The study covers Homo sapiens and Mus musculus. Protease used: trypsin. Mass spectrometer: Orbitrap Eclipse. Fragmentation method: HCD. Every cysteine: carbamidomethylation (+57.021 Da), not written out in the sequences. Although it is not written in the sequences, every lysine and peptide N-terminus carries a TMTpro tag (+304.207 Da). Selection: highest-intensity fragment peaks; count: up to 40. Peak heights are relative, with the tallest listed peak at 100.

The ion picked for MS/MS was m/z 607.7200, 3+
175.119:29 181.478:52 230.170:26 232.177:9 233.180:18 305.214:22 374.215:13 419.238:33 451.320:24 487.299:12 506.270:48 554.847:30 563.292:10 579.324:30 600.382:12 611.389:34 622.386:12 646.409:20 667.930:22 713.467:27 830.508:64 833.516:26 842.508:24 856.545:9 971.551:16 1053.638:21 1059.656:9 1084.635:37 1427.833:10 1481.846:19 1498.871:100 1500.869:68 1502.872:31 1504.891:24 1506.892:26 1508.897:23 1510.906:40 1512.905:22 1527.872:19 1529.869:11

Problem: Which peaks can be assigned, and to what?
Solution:
175.119  y1 +R
374.215  y4 +GAA
487.299  y5 +L
600.382  y6 +L
713.467  y7 +L
842.508  y8 +E
971.551  y9 +E
1084.635  y10 +L
554.847  b4 2+
611.389  b5 2+ +L
667.930  b6 2+ +L
305.214  cleaved tag

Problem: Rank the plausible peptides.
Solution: KLEELLLGAAR
Confidence: 99%

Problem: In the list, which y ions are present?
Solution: y1, y4, y5, y6, y7, y8, y9 and y10.